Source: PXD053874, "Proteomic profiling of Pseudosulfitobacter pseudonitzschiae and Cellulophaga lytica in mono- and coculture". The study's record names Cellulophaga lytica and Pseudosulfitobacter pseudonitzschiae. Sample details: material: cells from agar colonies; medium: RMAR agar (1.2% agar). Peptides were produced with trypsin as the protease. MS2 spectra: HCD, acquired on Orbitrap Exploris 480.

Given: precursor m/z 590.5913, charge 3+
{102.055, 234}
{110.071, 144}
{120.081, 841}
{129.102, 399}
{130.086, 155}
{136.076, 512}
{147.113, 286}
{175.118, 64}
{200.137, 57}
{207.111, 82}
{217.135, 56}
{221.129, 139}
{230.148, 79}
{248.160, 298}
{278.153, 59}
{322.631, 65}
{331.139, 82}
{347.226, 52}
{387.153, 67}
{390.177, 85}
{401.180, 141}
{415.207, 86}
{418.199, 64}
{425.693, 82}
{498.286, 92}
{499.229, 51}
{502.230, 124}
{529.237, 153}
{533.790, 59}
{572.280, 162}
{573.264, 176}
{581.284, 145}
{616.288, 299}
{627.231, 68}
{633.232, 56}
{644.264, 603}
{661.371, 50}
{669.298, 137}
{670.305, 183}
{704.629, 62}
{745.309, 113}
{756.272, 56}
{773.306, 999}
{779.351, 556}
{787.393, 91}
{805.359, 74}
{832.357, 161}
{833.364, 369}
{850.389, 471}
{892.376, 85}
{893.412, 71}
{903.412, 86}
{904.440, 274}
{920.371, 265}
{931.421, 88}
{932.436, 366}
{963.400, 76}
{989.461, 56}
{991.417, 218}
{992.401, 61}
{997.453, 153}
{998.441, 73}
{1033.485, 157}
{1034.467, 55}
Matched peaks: 102.06 [E immonium] | 110.07 [H immonium] | 120.08 [F immonium] | 129.10 [y1-H2O] | 130.09 [y1-NH3] | 136.08 [Y immonium] | 147.11 [y1] | 278.15 [y2] | 322.63 [b5^2+] | 387.15 [b6^2+] | 390.18 [y6^2+] | 401.18 [b3] | 415.21 [y3] | 425.69 [y7^2+] | 499.23 [y8^2+] | 529.24 [b4] | 616.29 [y5] | 627.23 [b5-NH3] | 644.26 [b5] | 745.31 [a6] | 756.27 [b6-NH3] | 773.31 [b6] | 779.35 [y6] | 833.36 [y7-NH3] | 850.39 [y7] | 892.38 [a7] | 920.37 [b7] | 991.42 [b8] | 997.45 [y8]
Putative peptide: REDQDEFAYNSHMK [99%]
Formula: C74H108N22O27S | Monoisotopic mass: 1768.7475 Da | Intensity explained: 66% | Bonds covered: 10 of 13 | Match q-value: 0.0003 | From protein: Acetyl-CoA acetyltransferase (Celly_2544, F0RIL7) | Protein's organism: Cellulophaga lytica | Specificity: one end was not made by the enzyme | Residues whose order the peaks leave open: R1-D3, N10-S11